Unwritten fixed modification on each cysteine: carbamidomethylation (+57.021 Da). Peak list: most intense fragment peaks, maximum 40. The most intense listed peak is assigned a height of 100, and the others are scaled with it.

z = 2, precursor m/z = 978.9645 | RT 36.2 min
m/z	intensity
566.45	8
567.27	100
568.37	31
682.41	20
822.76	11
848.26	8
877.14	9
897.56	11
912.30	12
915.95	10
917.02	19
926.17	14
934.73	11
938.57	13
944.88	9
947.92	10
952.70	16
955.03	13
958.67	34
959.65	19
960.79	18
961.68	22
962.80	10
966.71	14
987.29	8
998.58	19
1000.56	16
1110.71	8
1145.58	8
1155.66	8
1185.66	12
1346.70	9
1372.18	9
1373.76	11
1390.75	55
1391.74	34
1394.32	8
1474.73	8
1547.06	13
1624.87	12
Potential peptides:
1. PNTVAECNIYLDPHSAR, 0.90
Modified residues: only the fixed ones; Elemental formula: C83H129N25O28S; Theoretical neutral mass: 1955.9160 Da; Bond coverage: 6 of 16; Observed mass: 1955.914 Da; Order not fixed by the main ion series: P1-A5, E6-C7, N8-I9, Y10-L11, P13-H14, S15-R17
Peak identities:
566.45	8	unknown
567.27	100	y5
568.37	31	y5 13C
682.41	20	y6
822.76	11	unknown
848.26	8	unknown
877.14	9	unknown
897.56	11	unknown
912.30	12	unknown
915.95	10	unknown
917.02	19	unknown
926.17	14	unknown
934.73	11	unknown
938.57	13	unknown
944.88	9	unknown
947.92	10	unknown
952.70	16	unknown
955.03	13	unknown
958.67	34	y8
959.65	19	y8 13C
960.79	18	unknown
961.68	22	unknown
962.80	10	unknown
966.71	14	unknown
987.29	8	unknown
998.58	19	unknown
1000.56	16	unknown
1110.71	8	unknown
1145.58	8	b10-17
1155.66	8	unknown
1185.66	12	y10
1346.70	9	unknown
1372.18	9	unknown
1373.76	11	b12-17
1390.75	55	b12
1391.74	34	b12 13C
1394.32	8	unknown
1474.73	8	y12
1547.06	13	unknown
1624.87	12	b14

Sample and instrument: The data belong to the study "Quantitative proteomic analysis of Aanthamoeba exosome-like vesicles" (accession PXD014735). Organism(s): Acanthamoeba castellanii. The sample: strain: ATCC 30010; material: extracellular vesicles from culture supernatant; medium: PYG medium (proteose peptone yeast extract glucose); extract: exosome-like vesicle protein, trypsin digest, desalted. Proteolysis: trypsin. Data were collected with CID fragmentation on LTQ Orbitrap. Expect fragment mass errors of up to 0.5 m/z.